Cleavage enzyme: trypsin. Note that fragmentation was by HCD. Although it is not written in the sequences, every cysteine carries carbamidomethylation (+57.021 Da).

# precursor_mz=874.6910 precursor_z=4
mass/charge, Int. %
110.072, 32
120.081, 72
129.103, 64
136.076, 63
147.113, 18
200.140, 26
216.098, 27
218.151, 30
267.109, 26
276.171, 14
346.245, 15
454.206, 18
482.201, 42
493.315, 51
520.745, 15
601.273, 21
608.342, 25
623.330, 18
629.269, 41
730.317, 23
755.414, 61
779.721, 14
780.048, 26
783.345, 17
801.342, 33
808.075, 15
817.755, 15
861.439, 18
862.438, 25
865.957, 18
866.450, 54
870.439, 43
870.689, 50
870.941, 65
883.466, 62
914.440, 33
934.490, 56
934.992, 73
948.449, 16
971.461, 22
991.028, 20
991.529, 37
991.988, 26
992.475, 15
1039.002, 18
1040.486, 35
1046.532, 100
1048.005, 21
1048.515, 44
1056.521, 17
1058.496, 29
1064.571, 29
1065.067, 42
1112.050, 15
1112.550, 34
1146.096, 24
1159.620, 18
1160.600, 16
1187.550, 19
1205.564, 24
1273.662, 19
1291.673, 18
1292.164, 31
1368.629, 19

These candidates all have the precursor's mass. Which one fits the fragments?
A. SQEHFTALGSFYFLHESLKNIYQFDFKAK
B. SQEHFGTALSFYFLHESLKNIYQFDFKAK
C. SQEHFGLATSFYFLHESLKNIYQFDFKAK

A, namely SQEHFTALGSFYFLHESLKNIYQFDFKAK.

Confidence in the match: near certain
Peak labels: {"1046.532": "y8", "934.992": "y15++ M+1", "120.081": "F immonium", "870.941": "precursor-NH3++++ M+2", "129.103": "y1-H2O", "136.076": "Y immonium", "883.466": "y7", "755.414": "y6", "934.490": "y15++", "866.450": "y7-NH3", "493.315": "y4", "870.689": "precursor-NH3++++ M+1", "1048.515": "b18++ M+1", "870.439": "precursor-NH3++++", "1065.067": "y17++ M+1", "482.201": "b4", "629.269": "b5", "991.529": "y16++ M+1", "1040.486": "b10-H2O", "1112.550": "b19++ M+1", "914.440": "b8", "110.072": "H immonium", "1292.164": "y21++ M+1", "218.151": "y2", "1058.496": "b10", "1064.571": "y17++", "216.098": "b2", "267.109": "EH internal", "200.140": "y2-H2O", "780.048": "b20+++ M+1", "608.342": "y5", "1146.096": "y18++", "1205.564": "b11", "730.317": "b6", "971.461": "b9", "1048.005": "b18++", "601.273": "a5", "991.028": "y16++", "1273.662": "y10", "1368.629": "b12", "1187.550": "b11-H2O", "865.957": "y14++", "1039.002": "b18-H2O++", "861.439": "y21+++", "454.206": "a4", "1291.673": "y21++", "147.113": "y1", "623.330": "y15+++", "1159.620": "y9", "783.345": "b7-H2O", "1112.050": "b19++", "346.245": "y3", "520.745": "b10-H2O++", "276.171": "FK internal", "779.721": "b20+++"}